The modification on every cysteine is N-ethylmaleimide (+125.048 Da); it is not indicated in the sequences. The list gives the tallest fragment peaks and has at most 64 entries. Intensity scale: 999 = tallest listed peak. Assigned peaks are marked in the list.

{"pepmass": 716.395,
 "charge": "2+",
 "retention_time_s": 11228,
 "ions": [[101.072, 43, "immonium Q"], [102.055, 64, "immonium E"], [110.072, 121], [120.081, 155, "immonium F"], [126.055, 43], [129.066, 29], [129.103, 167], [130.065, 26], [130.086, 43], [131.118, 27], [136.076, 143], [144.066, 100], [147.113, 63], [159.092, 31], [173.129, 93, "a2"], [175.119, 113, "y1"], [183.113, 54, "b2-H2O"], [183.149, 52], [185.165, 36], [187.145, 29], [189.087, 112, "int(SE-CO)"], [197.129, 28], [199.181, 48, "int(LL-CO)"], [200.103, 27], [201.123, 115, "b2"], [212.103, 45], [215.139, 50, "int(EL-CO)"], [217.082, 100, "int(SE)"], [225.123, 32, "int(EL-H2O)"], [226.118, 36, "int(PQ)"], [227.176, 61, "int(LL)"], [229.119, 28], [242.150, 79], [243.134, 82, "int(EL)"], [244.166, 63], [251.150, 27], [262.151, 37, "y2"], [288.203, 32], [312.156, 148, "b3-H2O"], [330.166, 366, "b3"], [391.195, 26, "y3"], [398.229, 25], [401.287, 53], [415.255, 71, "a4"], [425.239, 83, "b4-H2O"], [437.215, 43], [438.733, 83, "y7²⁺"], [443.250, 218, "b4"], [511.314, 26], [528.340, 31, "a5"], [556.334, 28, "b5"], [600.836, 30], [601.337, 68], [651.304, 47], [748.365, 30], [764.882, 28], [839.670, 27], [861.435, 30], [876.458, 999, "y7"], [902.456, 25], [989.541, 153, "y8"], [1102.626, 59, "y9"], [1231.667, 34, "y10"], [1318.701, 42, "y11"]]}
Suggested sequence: ISELLPQFLESR (0.99)
Mods: none | Share of listed intensity explained: 68% | Backbone bonds with an ion: 8 of 11 | Observed mass: 1430.775 Da | Order taken from the database: P6-L9

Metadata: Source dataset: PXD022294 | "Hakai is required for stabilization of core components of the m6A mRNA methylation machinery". Sample species: Drosophila melanogaster. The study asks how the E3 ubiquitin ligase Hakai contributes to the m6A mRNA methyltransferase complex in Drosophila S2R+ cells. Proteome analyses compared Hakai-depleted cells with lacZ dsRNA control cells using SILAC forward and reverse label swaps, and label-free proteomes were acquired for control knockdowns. Digestion of the proteins employed trypsin. Measured on Q Exactive Plus (HCD).